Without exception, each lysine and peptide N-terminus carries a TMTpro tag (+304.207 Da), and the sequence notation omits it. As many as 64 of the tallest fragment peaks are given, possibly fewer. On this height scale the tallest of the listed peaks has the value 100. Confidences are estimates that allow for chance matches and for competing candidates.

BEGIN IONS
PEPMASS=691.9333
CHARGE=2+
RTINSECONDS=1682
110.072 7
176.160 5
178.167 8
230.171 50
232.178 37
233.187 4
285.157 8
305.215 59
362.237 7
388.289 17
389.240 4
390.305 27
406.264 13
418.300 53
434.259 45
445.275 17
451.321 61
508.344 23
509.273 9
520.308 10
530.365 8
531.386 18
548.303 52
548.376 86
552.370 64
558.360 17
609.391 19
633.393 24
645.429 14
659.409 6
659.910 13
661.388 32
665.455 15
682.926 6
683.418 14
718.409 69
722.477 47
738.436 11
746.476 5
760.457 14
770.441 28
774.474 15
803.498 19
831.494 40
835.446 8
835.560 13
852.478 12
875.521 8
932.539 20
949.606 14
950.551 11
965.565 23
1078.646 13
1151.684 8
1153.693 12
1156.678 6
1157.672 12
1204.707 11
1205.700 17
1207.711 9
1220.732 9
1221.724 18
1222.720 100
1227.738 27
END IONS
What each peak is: 718.409 -> b4, 552.370 -> y2, 451.321 -> y1, 305.215 -> whole tag, 548.303 -> b2, 722.477 -> y4, 434.259 -> b1, 831.494 -> b5, 661.388 -> b3, 633.393 -> a3, 932.539 -> b6, 803.498 -> a5, 665.455 -> y3, 949.606 -> y6, 683.418 -> p-NH3 2+, 406.264 -> a1, 835.560 -> y5, 520.308 -> a2, 285.157 -> NLG internal, 682.926 -> p-H2O 2+
Assignment: ENLGITK [99%]
PTMs: only the fixed ones
Elemental formula: C49[13C]14H109N11[15N]4O18
Calculated mass: 1381.8426 Da
Share of listed intensity explained: 43%
Bond coverage: 6 of 6
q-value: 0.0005
Organism: Mus musculus

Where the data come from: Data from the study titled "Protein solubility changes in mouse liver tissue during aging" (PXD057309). The sample was sourced from Mus musculus. Sample details: run type: fraction series; material: liver; fraction: 48. Proteins were digested with trypsin. Peptides were fragmented with HCD and the spectra were recorded on Orbitrap Exploris 480.